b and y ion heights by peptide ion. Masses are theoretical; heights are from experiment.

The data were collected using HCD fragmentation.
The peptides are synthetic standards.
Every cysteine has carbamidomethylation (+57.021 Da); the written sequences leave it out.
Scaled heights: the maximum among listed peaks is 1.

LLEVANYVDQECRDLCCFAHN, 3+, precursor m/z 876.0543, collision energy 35
<peaks>
133.061	0.03 [y1]
227.175	1.00 [b2]
270.120	0.80 [y2]
341.157	0.19 [y3]
356.218	0.41 [b3]
455.286	0.03 [b4]
488.225	0.07 [y4]
526.324	0.01 [b5]
648.256	0.06 [y5]
676.768	0.02 [y10++]
741.290	0.01 [y11++]
805.319	0.06 [y12++]
808.286	0.05 [y6]
862.832	0.05 [y13++]
912.367	0.04 [y14++]
921.371	0.04 [y7]
993.898	0.02 [y15++]
1036.397	0.02 [y8]
1050.920	0.02 [y16++]
1086.438	0.04 [y17++]
1135.972	0.01 [y18++]
1200.494	0.01 [y19++]
1352.529	0.02 [y10]
1481.572	0.01 [y11]
1724.657	0.03 [y13]
</peaks>

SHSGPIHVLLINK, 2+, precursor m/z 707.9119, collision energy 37
<peaks>
147.113	0.17 [y1]
225.098	1.00 [b2]
261.156	0.42 [y2]
312.130	0.15 [b3]
358.677	0.50 [b7++]
369.152	0.05 [b4]
374.240	0.10 [y3]
408.212	0.45 [b8++]
418.771	0.01 [y7++]
464.754	0.22 [b9++]
487.324	0.06 [y4]
521.296	0.07 [b10++]
579.289	0.15 [b6]
595.866	0.01 [y11++]
600.408	0.08 [y5]
664.396	0.01 [y12++]
699.476	0.04 [y6]
716.347	0.17 [b7]
815.416	0.15 [b8]
836.535	0.05 [y7]
928.500	0.15 [b9]
1041.584	0.11 [b10]
1046.672	0.02 [y9]
1103.693	0.03 [y10]
1154.668	0.02 [b11]
1190.726	0.06 [y11]
</peaks>

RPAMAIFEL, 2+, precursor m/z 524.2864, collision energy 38
<peaks>
132.102	0.36 [y1]
261.145	0.03 [y2]
264.142	0.02 [b5++]
325.198	0.02 [b3]
456.239	0.06 [b4]
527.276	0.58 [b5]
640.360	1.00 [b6]
787.428	0.48 [b7]
916.471	0.31 [b8]
</peaks>

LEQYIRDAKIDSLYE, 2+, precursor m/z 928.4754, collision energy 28
<peaks>
243.134	0.46 [b2]
311.124	1.00 [y2]
371.193	0.62 [b3]
424.208	0.08 [y3]
511.240	0.12 [y4]
534.256	0.33 [b4]
559.304	0.09 [b9++]
615.846	0.39 [b10++]
626.267	0.10 [y5]
647.340	0.08 [b5]
673.359	0.91 [b11++]
716.875	0.87 [b12++]
739.351	0.14 [y6]
743.383	0.13 [y12++]
773.417	0.99 [b13++]
803.441	0.29 [b6]
807.412	0.50 [y13++]
854.949	0.95 [b14++]
867.446	0.17 [y7]
871.933	0.11 [y14++]
918.468	0.57 [b7]
938.483	0.26 [y8]
989.505	0.97 [b8]
1053.510	0.07 [y9]
1117.600	0.99 [b9]
1209.611	0.18 [y10]
1230.684	0.66 [b10]
1322.695	0.09 [y11]
1345.711	0.58 [b11]
1432.743	0.19 [b12]
1485.758	0.07 [y12]
1545.827	0.17 [b13]
</peaks>

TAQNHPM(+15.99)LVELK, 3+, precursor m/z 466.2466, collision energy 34
<peaks>
147.113	0.93 [y1]
173.092	0.60 [b2]
260.197	1.00 [y2]
389.239	0.19 [y3]
423.244	0.10 [y7++]
455.216	0.03 [b8++]
488.308	0.14 [y4]
491.773	0.16 [y8++]
548.795	0.16 [y9++]
552.253	0.03 [b5]
601.392	0.13 [y5]
612.824	0.07 [y10++]
648.342	0.25 [y11++]
748.427	0.07 [y6]
796.341	0.03 [b7]
845.480	0.50 [y7]
982.539	0.04 [y8]
</peaks>

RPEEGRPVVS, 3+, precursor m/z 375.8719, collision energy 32
<peaks>
106.050	0.90 [y1]
254.161	0.30 [b2]
363.188	0.49 [b6++]
383.204	0.13 [b3]
411.714	0.56 [b7++]
461.249	1.00 [b8++]
510.783	0.13 [b9++]
512.246	0.15 [b4]
569.268	0.11 [b5]
614.362	0.05 [y6]
921.490	0.07 [b8]
</peaks>

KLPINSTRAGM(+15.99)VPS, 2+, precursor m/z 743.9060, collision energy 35
<peaks>
203.103	1.00 [y2]
242.186	0.15 [b2]
302.171	0.05 [y3]
339.239	0.01 [b3]
452.323	0.01 [b4]
519.806	0.01 [b10++]
593.324	0.06 [b11++]
623.316	0.13 [y12++]
642.858	0.03 [b12++]
679.858	0.02 [y13++]
691.385	0.01 [b13++]
733.366	0.03 [y7]
834.414	0.05 [y8]
910.547	0.01 [b8]
921.446	0.10 [y9]
1035.489	0.30 [y10]
1038.605	0.01 [b10]
1148.573	0.09 [y11]
1185.641	0.01 [b11]
1245.626	0.31 [y12]
1284.709	0.01 [b12]
1358.710	0.02 [y13]
</peaks>

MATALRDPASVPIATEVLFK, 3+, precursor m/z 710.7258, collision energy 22
<peaks>
147.113	0.01 [y1]
203.085	0.03 [b2]
294.181	0.01 [y2]
304.133	0.01 [b3]
375.170	0.01 [b4]
380.195	0.01 [b7++]
407.265	0.01 [y3]
428.721	0.01 [b8++]
464.239	0.03 [b9++]
488.254	0.01 [b5]
506.334	0.01 [y4]
507.755	0.10 [b10++]
509.303	1.00 [y9++]
557.290	0.07 [b11++]
558.837	0.04 [y10++]
602.353	0.01 [y11++]
605.816	0.02 [b12++]
635.376	0.01 [y5]
644.355	0.01 [b6]
662.358	0.01 [b13++]
686.398	0.01 [y13++]
697.877	0.01 [b14++]
736.424	0.04 [y6]
748.401	0.01 [b15++]
759.382	0.01 [b7]
807.461	0.08 [y7]
821.962	0.01 [y15++]
878.504	0.01 [y16++]
914.022	0.01 [y17++]
918.998	0.01 [b18++]
920.545	0.03 [y8]
927.472	0.02 [b9]
964.546	0.04 [y18++]
1000.065	0.01 [y19++]
1014.504	0.06 [b10]
1017.598	0.37 [y9]
1113.572	0.25 [b11]
1203.698	0.01 [y11]
</peaks>

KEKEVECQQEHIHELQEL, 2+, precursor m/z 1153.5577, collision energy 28
<peaks>
386.240	0.09 [b3]
389.203	0.04 [y3]
515.282	0.08 [b4]
614.351	0.17 [b5]
743.393	0.19 [b6]
768.389	0.43 [y6]
769.867	0.04 [b12++]
838.396	0.20 [b13++]
881.473	0.07 [y7]
902.918	0.46 [b14++]
903.424	0.25 [b7]
959.460	0.54 [b15++]
1018.532	0.16 [y8]
1023.489	0.60 [b16++]
1024.989	0.28 [y16++]
1031.483	0.08 [b8]
1088.010	1.00 [b17++]
1089.510	0.21 [y17++]
1147.574	0.10 [y9]
1159.541	0.08 [b9]
1288.584	0.07 [b10]
1538.727	0.06 [b12]
</peaks>